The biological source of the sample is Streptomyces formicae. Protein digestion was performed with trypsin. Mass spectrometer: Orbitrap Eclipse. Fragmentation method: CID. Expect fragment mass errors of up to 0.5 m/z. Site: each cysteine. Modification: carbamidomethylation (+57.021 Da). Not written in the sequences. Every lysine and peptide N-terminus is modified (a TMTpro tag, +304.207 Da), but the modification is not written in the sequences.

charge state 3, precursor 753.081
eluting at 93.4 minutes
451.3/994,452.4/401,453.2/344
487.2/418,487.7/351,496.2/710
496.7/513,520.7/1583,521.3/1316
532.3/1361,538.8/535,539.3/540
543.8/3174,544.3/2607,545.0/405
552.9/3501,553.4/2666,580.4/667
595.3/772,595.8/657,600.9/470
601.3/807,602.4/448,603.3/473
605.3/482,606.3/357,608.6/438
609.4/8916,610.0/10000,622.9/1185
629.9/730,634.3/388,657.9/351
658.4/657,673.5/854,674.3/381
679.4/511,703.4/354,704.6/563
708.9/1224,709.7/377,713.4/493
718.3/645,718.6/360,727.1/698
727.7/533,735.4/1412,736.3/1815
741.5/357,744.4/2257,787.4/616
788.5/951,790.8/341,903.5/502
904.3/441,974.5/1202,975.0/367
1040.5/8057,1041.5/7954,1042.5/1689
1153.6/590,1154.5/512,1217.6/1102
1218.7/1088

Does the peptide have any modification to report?
No, none to report.

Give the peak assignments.
601.3	y5
787.4	y6 +W
1040.5	y9 +PGV
520.7	y9++
1153.6	y10 +I
605.3	b2 +YH
718.3	b3 +I
552.9	b7++
1217.6	b8 +I
609.4	b8++
657.9	b9++ +P
736.3	b11++ +GV
1154.5	y10 isotope

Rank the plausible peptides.
#1 YHIGESLIPGVWPTLDR | very high, 99%

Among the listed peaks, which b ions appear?
b2, b3, b7, b8, b9 and b11.

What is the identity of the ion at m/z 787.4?
Ion: y6. m/z: 787.4. Corresponds to the last 6 residues (WPTLDR), charge 1+.

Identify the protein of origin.
FAD-binding protein (KY5_6674, A0A291QJE3), residues 44 to 60.